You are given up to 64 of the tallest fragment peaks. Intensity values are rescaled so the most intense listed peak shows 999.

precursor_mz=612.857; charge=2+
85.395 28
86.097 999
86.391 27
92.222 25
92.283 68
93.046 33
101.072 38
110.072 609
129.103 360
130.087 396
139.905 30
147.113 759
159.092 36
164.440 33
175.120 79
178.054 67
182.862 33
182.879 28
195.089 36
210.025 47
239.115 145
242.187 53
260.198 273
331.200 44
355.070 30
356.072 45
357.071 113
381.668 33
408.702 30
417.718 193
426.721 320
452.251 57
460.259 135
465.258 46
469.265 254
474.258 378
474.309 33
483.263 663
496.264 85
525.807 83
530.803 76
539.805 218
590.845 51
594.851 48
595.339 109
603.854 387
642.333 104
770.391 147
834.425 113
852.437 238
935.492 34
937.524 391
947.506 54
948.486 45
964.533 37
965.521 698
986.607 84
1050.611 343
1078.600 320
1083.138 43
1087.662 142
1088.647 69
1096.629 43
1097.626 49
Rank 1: HTTRPATSLIK
Estimated probability: 0.99
Elemental formula: C53H93N17O16
Calculated monoisotopic mass: 1223.6986 Da
Matched intensity: 77%
Cleavages seen: 5 of 10
Species: Gibberella zeae
Measured neutral mass: 1223.699 Da
Residues the ladder does not order: H1-T2, T3-R4, P5-S8
Annotation:
86.097 → imm. L/I
147.113 → y1
965.521 → b9
483.263 → b9²⁺
110.072 → imm. H
130.087 → y1-NH3
937.524 → a9
603.854 → prec-H2O²⁺
474.258 → b9-H2O²⁺
129.103 → y1-H2O
1050.611 → a10
426.721 → b8²⁺
1078.600 → b10
260.198 → y2
852.437 → b8
539.805 → b10²⁺
417.718 → b8-H2O²⁺
239.115 → b2
834.425 → b8-H2O
496.264 → b4
986.607 → y9
530.803 → b10-H2O²⁺
947.506 → b9-H2O
242.187 → y2-H2O
948.486 → b9-NH3

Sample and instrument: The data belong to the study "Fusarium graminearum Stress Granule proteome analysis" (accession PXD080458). The sample under study is from Fusarium graminearum. Experimental condition: extract: stress granule-enriched fraction. The digest was prepared with trypsin. Which instrument? Q Exactive.